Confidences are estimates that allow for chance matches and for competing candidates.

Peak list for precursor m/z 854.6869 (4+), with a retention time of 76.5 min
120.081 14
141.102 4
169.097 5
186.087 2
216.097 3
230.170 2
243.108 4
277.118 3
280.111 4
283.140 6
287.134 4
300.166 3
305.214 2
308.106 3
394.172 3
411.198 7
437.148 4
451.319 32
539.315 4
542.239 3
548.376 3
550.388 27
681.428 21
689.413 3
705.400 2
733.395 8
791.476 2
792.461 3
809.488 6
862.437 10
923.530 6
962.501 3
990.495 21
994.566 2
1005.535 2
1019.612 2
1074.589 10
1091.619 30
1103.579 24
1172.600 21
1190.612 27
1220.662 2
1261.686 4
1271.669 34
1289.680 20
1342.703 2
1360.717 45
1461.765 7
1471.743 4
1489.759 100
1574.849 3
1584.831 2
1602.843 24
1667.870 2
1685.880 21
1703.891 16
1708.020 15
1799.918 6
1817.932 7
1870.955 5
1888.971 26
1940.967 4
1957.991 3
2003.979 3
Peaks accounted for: immonium F at 120.081, internal PA-28 at 141.102, internal PA at 169.097, internal NA at 186.087, internal TN at 216.097, internal NQ at 243.108, internal FE at 277.118, internal C[Carbamidomethyl]F-28 at 280.111, internal PAN at 283.140, internal TNA at 287.134, tag ion at 305.214, internal C[Carbamidomethyl]F at 308.106, internal PANQ at 411.198, internal C[Carbamidomethyl]FE at 437.148, y1 at 451.319, b2 at 539.315, internal PANQM at 542.239, y2 at 550.388, y3 at 681.428, a3 at 705.400, b3 at 733.395, y4-18 at 791.476, y4-17 at 792.461, y4 at 809.488, b4 at 862.437, y5 at 923.530, a5 at 962.501, b5 at 990.495, y6 at 994.566, y7-17 at 1074.589, y7 at 1091.619, b6 at 1103.579, b7-18 at 1172.600, b7 at 1190.612, y8 at 1220.662, a8 at 1261.686, b8-18 at 1271.669, b8 at 1289.680, b9-18 at 1342.703, b9 at 1360.717, a10 at 1461.765, b10-18 at 1471.743, b10 at 1489.759, a11 at 1574.849, b11-18 at 1584.831, b11 at 1602.843, b12-18 at 1685.880, b12 at 1703.891, b13-18 at 1799.918, b13 at 1817.932, b14-18 at 1870.955, b14 at 1888.971
Proposed peptide: [TMTpro]-AYH[Carbamidomethyl]EQLSVAEITNAC[Carbamidomethyl]FEPANQMVK[TMTpro]
Assignment confidence: highly likely
PTMs: a TMTpro tag on the N-terminus, carbamidomethylation on H3, carbamidomethylation on C15 and a TMTpro tag on K24
Share of listed intensity explained: 93%
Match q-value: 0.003
Stretches of unproven order: A1-Y2, C15-F16

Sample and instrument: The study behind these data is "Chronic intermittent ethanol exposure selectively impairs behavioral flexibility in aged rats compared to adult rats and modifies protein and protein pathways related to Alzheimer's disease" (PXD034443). Taxon: Rattus norvegicus. The sample was digested using trypsin. The spectra were recorded on Q Exactive HF.